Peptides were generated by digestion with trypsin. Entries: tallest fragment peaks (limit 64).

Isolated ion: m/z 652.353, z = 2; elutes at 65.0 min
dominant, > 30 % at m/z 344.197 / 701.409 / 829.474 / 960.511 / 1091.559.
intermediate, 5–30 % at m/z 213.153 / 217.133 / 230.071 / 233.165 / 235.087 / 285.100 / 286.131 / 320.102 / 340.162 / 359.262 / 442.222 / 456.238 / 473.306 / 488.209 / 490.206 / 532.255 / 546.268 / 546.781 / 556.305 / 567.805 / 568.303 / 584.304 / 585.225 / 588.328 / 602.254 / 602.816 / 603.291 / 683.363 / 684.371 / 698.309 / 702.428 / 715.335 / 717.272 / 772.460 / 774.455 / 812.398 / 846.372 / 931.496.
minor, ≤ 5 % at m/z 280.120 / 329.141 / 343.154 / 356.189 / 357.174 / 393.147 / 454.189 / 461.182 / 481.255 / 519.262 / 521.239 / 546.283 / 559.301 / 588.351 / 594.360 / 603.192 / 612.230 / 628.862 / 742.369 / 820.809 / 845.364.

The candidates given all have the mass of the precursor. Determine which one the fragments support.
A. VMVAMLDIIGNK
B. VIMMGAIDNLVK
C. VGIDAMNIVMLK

Candidate B: VIMMGAIDNLVK.

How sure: 0.99
Peaks accounted for: 213.153 (b2); 344.197 (b3); 357.174 (int. GAID); 359.262 (y3); 442.222 (int. DNLV); 456.238 (int. IDNL); 473.306 (y4); 532.255 (b5); 546.283 (y10 2+); 588.328 (y5); 602.816 (y11 2+); 603.291 (b6); 701.409 (y6); 772.460 (y7); 829.474 (y8); 960.511 (y9); 1091.559 (y10)